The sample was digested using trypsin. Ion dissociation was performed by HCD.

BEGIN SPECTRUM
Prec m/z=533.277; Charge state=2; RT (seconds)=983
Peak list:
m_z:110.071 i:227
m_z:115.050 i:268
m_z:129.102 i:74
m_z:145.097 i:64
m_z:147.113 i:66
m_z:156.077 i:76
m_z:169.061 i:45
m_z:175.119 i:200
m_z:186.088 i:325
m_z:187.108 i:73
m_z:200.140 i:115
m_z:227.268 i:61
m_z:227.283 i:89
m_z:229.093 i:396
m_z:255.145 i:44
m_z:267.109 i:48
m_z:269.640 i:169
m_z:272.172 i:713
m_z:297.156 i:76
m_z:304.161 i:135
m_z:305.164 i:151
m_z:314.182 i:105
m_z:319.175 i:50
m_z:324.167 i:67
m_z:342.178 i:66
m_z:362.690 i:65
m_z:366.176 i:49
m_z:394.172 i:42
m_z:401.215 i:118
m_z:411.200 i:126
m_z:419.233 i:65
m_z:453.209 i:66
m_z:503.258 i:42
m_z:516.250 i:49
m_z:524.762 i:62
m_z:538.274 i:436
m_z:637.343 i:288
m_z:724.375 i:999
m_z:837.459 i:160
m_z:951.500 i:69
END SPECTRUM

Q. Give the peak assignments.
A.
110.071: Imm-H
115.050: b1
175.119: y1
187.108: internal-SV
229.093: b2
255.145: y2-NH3
267.109: internal-HE
269.640: y4^2+
272.172: y2
314.182: a3
319.175: y5^2+
324.167: b3-H2O
342.178: b3
362.690: y6^2+
366.176: internal-VHE
401.215: y3
411.200: b4-H2O
419.233: y7^2+
453.209: internal-SVHE
524.762: precursor-NH3^2+
538.274: y4
637.343: y5
724.375: y6
837.459: y7
951.500: y8

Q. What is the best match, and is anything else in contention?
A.
#1 [+43.0058]-ANISVHEPR (0.90)

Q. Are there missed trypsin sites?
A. Missed sites: 0.